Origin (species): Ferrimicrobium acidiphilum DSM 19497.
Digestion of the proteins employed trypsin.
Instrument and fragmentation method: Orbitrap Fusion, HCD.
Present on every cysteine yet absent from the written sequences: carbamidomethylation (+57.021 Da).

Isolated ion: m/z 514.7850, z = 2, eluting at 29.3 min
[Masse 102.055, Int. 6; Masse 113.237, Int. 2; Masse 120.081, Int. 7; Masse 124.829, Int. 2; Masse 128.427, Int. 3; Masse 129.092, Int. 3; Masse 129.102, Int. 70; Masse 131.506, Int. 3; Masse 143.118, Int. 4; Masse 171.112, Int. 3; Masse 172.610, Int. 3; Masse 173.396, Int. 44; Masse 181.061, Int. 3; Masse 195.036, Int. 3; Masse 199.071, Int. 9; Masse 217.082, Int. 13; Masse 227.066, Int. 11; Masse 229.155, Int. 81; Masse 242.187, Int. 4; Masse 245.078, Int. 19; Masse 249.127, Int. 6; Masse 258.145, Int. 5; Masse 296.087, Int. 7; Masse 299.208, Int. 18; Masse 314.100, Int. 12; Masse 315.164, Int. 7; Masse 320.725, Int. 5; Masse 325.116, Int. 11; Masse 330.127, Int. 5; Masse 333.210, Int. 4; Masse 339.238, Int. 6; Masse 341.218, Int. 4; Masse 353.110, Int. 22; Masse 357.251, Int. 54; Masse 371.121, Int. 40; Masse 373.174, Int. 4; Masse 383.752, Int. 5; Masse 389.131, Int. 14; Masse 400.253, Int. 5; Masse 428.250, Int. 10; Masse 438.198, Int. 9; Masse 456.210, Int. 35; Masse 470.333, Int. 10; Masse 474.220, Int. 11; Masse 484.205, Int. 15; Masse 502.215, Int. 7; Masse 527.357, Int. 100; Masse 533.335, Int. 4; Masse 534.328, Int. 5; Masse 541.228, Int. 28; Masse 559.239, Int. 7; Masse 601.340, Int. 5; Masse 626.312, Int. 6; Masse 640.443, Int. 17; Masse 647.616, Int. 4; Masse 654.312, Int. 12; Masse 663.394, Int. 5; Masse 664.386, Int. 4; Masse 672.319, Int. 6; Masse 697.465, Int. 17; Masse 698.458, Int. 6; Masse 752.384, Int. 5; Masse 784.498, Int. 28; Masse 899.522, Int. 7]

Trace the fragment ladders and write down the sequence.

A precursor at m/z 514.7850 with charge 2+ means a neutral mass of 1027.555 Da.

In the y series, reading runs from the C-terminus and begins at water plus a proton (19.018):
y2 229.155: +210.137 = a gap, perhaps L/I + P
y3 357.251: +128.096 = K
y4 470.333: +113.082 = L/I
y5 527.357: +57.024 = G
y6 640.443: +113.086 = L/I
y7 697.465: +57.022 = G
y8 784.498: +87.033 = S
y9 899.522: +115.024 = D
MH+ - last y ion: 129.04 = E

In the b series, reading runs from the N-terminus and begins at a proton (1.007):
b2 245.078: +244.071 = a gap, perhaps D + E, or M(+15.99) + P
b4 389.131: +144.053 = a gap, perhaps G + S
b5 502.215: +113.084 = L/I
b6 559.239: +57.024 = G
b7 672.319: +113.080 = L/I
Subtract the last b ion from the whole peptide (MH+, less water): 338.23 = a gap, left open

Sequence with mass gaps: EDSGLGLK{210.137}. Each L may be isoleucine.

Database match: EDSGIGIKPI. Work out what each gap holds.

210.137: PI, 210.137 by calculation
The peptide's calculated mass is 1027.555 Da.

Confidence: 0.99
Annotated peaks: 229.16: y2; 357.25: y3; 470.33: y4; 527.36: y5; 640.44: y6; 320.73: y6++; 697.47: y7; 784.50: y8; 899.52: y9; 245.08: b2; 389.13: b4; 502.22: b5; 559.24: b6; 672.32: b7; 339.24: y3-H2O; 383.75: y8-H2O++; 227.07: b2-H2O; 314.10: b3-H2O; 371.12: b4-H2O; 484.21: b5-H2O; 541.23: b6-H2O; 654.31: b7-H2O; 102.06: a1; 217.08: a2; 474.22: a5; 143.12: int. GI-CO; 171.11: int. GI; 242.19: int. IK; 258.15: int. SGI; 299.21: int. GIK; 341.22: int. GIGI; 373.17: int. DSGI